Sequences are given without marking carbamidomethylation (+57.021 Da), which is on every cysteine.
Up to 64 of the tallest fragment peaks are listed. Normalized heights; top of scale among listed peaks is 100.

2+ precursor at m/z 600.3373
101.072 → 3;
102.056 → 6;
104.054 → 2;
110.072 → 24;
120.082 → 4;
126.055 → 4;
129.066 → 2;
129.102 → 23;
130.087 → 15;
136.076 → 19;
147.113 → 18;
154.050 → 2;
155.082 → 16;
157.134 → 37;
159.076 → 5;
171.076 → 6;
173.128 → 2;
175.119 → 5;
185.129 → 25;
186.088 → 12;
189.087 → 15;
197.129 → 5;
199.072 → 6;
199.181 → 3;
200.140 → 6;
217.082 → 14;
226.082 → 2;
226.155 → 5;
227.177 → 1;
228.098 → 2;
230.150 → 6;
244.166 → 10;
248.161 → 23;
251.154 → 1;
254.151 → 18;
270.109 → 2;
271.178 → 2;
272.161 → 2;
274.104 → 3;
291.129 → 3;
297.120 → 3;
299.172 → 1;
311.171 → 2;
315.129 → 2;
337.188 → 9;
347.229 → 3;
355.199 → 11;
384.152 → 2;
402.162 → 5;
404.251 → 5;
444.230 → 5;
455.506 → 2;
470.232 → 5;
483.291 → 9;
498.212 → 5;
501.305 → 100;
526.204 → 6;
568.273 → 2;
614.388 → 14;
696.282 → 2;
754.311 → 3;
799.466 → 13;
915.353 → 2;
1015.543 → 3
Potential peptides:
1. LASEGQIPGVTK 50%
2. LASEGQLPGVTK 50%
Measured neutral mass: 1198.660 Da
Fragment ions for the first candidate: y1 at 147.113, y2 at 248.161, y3 at 347.229, y4 at 404.251, y5 at 501.305, y6 at 614.388, y8 at 799.466, y10 at 1015.543, b2 at 185.129, b3 at 272.161, y1-H2O at 129.102, y1-NH3 at 130.087, y2-H2O at 230.150, y5-H2O at 483.291, b3-H2O at 254.151, b6-H2O at 568.273, a2 at 157.134, a3 at 244.166, internal-PG at 155.082, internal-AS at 159.076, internal-GQ at 186.088, internal-SE-CO at 189.087, internal-SE-H2O at 199.072, internal-SE at 217.082, internal-SEG at 274.104, internal-EGQ-H2O at 297.120, internal-GQI at 299.172, internal-EGQ at 315.129, internal-PGVT at 355.199, internal-SEGQ at 402.162, immonium Q at 101.072, immonium E at 102.056

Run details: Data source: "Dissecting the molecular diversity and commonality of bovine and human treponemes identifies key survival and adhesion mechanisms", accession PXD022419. Recorded for this sample: material: cell pellet. The protein sample was treated with trypsin for digestion. Mass spectrometer used: Q Exactive.